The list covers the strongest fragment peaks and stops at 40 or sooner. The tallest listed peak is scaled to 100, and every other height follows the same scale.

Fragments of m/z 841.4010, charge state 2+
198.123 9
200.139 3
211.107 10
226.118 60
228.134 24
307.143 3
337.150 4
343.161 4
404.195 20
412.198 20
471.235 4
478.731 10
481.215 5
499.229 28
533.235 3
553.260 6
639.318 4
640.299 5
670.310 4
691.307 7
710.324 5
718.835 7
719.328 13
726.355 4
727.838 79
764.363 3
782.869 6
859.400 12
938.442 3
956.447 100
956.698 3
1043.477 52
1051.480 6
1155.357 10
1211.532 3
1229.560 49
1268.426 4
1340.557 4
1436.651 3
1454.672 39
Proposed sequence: VQPQWSPPAGTEPC(+57.02)K (0.99)
Mods: carbamidomethylation on C14
Molecular formula: C74H112N20O23S
Monoisotopic mass: 1680.7930 Da
Mass error: -3.3 ppm
Cleavages seen: 9 of 14
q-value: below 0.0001
Protein: Cysteine--tRNA ligase, cytoplasmic (Cars1, A0A8C2MNF9)
Residues: 97-111
Measured neutral mass: 1680.787 Da
Ion assignments: y9 at 956.447 | y13++ at 727.838 | int(QP) at 226.118 | y10 at 1043.477 | y11 at 1229.560 | y13 at 1454.672 | int(PQWS) at 499.229 | b2 at 228.134 | int(PQW) at 412.198 | y3 at 404.195 | y13-NH3++ at 719.328 | y8 at 859.400 | y9++ at 478.731 | b2-NH3 at 211.107 | int(QP-CO) at 198.123 | y6 at 691.307 | y13-H2O++ at 718.835 | int(PPAGTE) at 553.260 | y14-H2O++ at 782.869 | b5 at 639.318 | y12-H2O++ at 670.310 | b6 at 726.355 | a2 at 200.139 | y9-H2O at 938.442 | y2 at 307.143 | y13-H2O at 1436.651 | y4 at 533.235

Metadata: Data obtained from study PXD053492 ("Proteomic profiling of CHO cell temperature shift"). Species sampled: Cricetulus griseus. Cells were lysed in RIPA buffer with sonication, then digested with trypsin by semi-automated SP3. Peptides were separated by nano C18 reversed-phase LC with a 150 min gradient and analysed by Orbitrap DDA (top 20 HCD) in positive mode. Sample details: strain: CHO-K1 (monoclonal antibody producing); material: cells; medium: SFM-II; treatment: 37 °C (no shift). Digestion protease: trypsin. The measurements used Orbitrap Eclipse as the mass spectrometer and HCD for fragmentation.